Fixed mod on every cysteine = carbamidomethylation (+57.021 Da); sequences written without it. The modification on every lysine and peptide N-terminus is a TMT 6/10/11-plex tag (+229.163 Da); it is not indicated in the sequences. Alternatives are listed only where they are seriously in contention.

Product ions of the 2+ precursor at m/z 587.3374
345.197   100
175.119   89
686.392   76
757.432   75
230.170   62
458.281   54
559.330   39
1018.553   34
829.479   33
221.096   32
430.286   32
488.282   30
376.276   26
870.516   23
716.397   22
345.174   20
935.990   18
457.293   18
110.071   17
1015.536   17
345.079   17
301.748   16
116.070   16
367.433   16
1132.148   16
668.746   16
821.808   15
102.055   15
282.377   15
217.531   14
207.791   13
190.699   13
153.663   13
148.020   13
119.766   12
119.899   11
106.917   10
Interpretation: DLVEALER
Assignment confidence: very high, 99%
Modified residues: only the fixed ones
Chemical formula: C48[13C]4H89N12[15N]O17
Calculated mass: 1172.6604 Da
Precursor error: -0.1 ppm
Intensity explained: 58%
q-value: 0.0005
Neutral mass: 1172.660 Da
Order not fixed by the main ion series: V3-E4
Peak labels: 175.119 [y1+], 488.282 [y4+], 716.397 [y6+], 829.479 [y7+], 345.197 [b1+], 458.281 [b2+], 686.392 [b4+], 757.432 [b5+], 870.516 [b6+], 430.286 [a2+], 102.055 [imm E], 230.170 [tag ion]

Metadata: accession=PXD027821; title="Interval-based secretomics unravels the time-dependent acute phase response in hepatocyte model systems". Organism(s): Homo sapiens. Experimental condition: material: secretome (cell culture supernatant). The peptides come from proteins digested with trypsin. Instrument = Q Exactive.